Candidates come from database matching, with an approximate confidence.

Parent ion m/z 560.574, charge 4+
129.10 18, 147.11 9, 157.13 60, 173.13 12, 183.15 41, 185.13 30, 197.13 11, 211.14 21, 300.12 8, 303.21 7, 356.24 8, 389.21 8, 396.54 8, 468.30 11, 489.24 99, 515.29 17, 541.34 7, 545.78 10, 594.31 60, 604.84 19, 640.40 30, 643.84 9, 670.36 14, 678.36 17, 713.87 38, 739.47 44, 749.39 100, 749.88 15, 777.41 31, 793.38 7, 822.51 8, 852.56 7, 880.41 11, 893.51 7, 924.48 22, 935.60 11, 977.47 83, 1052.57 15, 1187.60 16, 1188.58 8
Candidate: IGKLEVVITVPLPSDYPDRK (confidence 99%)
PTMs: none
Elemental formula: C103H171N25O30
Calculated monoisotopic mass: 2238.2624 Da
Intensity explained: 59%
Cleavages seen: 14 of 19
Stretches of unproven order: I1-E5, P17-D18
Explained peaks:
129.10 18 (y_1-H2O), 147.11 9 (y_1), 157.13 60 (unknown), 173.13 12 (unknown), 183.15 41 (internal-PL-CO), 185.13 30 (unknown), 197.13 11 (internal-VP), 211.14 21 (internal-PL), 300.12 8 (internal-PSD), 303.21 7 (y_2), 356.24 8 (unknown), 389.21 8 (unknown), 396.54 8 (y_10³⁺), 468.30 11 (b_9-H2O²⁺), 489.24 99 (y_8²⁺), 515.29 17 (y_4), 541.34 7 (b_5), 545.78 10 (y_9²⁺), 594.31 60 (y_10²⁺), 604.84 19 (unknown), 640.40 30 (b_6), 643.84 9 (y_11²⁺), 670.36 14 (unknown), 678.36 17 (y_5), 713.87 38 (unknown), 739.47 44 (b_7), 749.39 100 (unknown), 749.88 15 (unknown), 777.41 31 (unknown), 793.38 7 (y_6), 822.51 8 (unknown), 852.56 7 (b_8), 880.41 11 (y_7), 893.51 7 (unknown), 924.48 22 (unknown), 935.60 11 (b_9-H2O), 977.47 83 (y_8), 1052.57 15 (unknown), 1187.60 16 (y_10), 1188.58 8 (unknown)

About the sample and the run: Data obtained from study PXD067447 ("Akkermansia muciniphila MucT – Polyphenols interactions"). Organism of origin: Akkermansia muciniphila ATCC BAA-835. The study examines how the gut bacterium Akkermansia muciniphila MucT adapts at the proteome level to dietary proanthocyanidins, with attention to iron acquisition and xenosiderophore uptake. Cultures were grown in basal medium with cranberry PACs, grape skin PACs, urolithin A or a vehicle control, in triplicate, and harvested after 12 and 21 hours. Sample conditions: strain: MucT (ATCC BAA-835); material: cells; medium: basal medium; treatment: vehicle control; time: 21 h. Digestion protease: trypsin. How were the spectra acquired? On Orbitrap Exploris 480, using HCD.